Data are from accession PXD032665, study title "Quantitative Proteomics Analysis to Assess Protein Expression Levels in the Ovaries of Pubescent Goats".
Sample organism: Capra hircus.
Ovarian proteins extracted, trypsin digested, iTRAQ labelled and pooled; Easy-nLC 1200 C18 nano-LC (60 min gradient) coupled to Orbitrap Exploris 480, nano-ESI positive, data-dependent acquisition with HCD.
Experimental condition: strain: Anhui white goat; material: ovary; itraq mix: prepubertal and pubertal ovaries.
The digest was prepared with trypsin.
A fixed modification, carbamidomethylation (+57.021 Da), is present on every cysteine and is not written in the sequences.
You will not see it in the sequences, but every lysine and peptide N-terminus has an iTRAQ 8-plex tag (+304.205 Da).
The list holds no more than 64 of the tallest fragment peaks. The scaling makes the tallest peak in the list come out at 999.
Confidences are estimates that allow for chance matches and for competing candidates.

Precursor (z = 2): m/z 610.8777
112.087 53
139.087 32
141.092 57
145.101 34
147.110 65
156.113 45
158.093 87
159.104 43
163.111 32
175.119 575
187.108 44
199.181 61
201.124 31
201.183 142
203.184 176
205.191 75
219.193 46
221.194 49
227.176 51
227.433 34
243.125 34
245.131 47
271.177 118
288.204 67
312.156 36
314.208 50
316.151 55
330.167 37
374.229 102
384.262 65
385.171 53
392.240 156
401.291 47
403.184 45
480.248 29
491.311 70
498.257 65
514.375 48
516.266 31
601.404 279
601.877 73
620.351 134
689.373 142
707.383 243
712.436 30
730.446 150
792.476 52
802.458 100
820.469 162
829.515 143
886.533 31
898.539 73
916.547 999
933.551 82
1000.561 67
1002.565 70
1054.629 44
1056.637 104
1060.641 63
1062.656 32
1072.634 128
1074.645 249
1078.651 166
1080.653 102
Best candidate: SVESLLLR (confidence 99%)
Modifications: only the fixed ones
Formula: C47[13C]7H97N14[15N]O16
Precursor mass error: -2.8 ppm
Matched intensity: 48%
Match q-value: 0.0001
Measured neutral mass: 1219.741 Da
Identified fragments: 112.087 (Imm-R-NH3), 158.093 (y1-NH3), 175.119 (y1), 199.181 (internal LL-CO), 201.124 (internal SL), 227.176 (internal LL), 271.177 (y2-NH3), 288.204 (y2), 312.156 (internal ESL-H2O), 314.208 (internal SLL), 316.151 (internal VES), 330.167 (internal ESL), 384.262 (y3-NH3), 392.240 (b1), 401.291 (y3), 491.311 (b2), 514.375 (y4), 601.404 (y5), 601.877 (precursor-H2O^2), 620.351 (b3), 689.373 (b4-H2O), 707.383 (b4), 712.436 (y6-H2O), 730.446 (y6), 792.476 (a5), 802.458 (b5-H2O), 820.469 (b5), 829.515 (y7), 933.551 (b6)